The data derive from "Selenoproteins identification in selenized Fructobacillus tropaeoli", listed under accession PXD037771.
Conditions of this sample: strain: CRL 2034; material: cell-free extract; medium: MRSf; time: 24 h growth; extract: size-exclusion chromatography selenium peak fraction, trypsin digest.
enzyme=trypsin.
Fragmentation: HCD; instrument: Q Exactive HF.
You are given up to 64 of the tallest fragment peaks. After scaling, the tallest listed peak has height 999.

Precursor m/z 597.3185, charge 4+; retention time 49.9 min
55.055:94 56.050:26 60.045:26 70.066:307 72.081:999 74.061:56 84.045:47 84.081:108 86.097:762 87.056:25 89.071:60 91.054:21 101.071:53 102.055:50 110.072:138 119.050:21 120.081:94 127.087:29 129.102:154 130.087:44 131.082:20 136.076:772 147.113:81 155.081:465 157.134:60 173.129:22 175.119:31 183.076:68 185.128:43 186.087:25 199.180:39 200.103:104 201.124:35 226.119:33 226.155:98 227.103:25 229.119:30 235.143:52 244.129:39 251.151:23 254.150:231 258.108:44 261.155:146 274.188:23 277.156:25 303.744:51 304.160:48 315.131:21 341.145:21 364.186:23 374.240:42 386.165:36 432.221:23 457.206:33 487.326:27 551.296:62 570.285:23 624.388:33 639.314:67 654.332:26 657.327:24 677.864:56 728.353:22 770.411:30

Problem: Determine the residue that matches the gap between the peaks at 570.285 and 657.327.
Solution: The gap is 87.042, which matches serine (S), residue mass 87.032.

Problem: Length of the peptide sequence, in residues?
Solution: Residue count: 22.

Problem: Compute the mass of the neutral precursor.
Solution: Taking the proton mass 1.00728 off the m/z and then multiplying by 4 gives 2385.245 Da.

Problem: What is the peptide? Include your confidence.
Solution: AQADAISLYVPGVPENHHLINK
Est. probability: 99%
Close rivals: -

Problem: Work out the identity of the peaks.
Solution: 60.045 is Imm-S, 70.066 is Imm-P, 72.081 is Imm-V, 74.061 is y1++, 84.045 is Imm-E-H2O, 84.081 is Imm-K-NH3, 86.097 is Imm-L/I, 87.056 is Imm-N, 101.071 is Imm-Q, 102.055 is Imm-E, 110.072 is Imm-H, 127.087 is PG-CO internal, 129.102 is y1-H2O, 130.087 is y1-NH3, 131.082 is y2++, 136.076 is Imm-Y, 147.113 is y1, 155.081 is PG internal, 157.134 is AI-CO internal, 173.129 is IS-CO internal, 183.076 is b2-NH3, 185.128 is AI internal, 200.103 is b2, 201.124 is IS internal, 227.103 is PE internal, 244.129 is y2-NH3, 251.151 is HL internal, 254.150 is VPG internal, 258.108 is ADA internal, 261.155 is y2, 277.156 is LY internal, 315.131 is QAD internal, 341.145 is PEN internal, 364.186 is SLY internal, 374.240 is y3, 386.165 is b4, 457.206 is b5, 487.326 is y4, 551.296 is y9++, 570.285 is b6, 624.388 is y5, 639.314 is b7-H2O, 657.327 is b7, 677.864 is y12++, 728.353 is PENHHL internal, 770.411 is b8